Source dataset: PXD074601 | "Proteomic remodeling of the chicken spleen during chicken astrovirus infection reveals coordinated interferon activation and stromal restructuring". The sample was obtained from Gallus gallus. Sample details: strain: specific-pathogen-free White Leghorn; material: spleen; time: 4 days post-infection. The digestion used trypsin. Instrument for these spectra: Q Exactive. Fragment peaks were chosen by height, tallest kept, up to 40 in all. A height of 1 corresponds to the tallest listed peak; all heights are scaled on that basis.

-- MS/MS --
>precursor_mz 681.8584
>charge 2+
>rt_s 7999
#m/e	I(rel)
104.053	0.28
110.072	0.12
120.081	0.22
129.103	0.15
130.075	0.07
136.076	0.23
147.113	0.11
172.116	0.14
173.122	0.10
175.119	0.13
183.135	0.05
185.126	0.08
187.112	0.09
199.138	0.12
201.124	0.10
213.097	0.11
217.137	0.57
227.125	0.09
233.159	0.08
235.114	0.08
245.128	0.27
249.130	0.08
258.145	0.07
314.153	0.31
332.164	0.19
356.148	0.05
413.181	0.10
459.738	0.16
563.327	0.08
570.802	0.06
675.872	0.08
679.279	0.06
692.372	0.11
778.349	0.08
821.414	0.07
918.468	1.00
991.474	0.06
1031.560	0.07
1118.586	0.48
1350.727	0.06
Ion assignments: 175.119 is y1 +R; 563.327 is y5; 692.372 is y6 +E; 821.414 is y7 +E; 918.468 is y8 +P; 459.738 is y8++; 1031.560 is y9 +L; 1118.586 is y10 +S; 332.164 is b3 +MIS; 314.153 is b3-H2O; 217.137 is a2; 201.124 is int IS; 356.148 is int PEE; 104.053 is imm. M; 120.081 is imm. F
Leading candidate: MISLPEEFLAGR [0.99]
Modifications: none
Calculated mass: 1361.7013 Da
Precursor mass error: +0.7 ppm
Intensity explained: 60%
Bonds covered: 7 of 11
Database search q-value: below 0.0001
Organism: Gallus gallus
Neutral mass: 1361.702 Da
Stretches of unproven order: M1-I2, F8-G11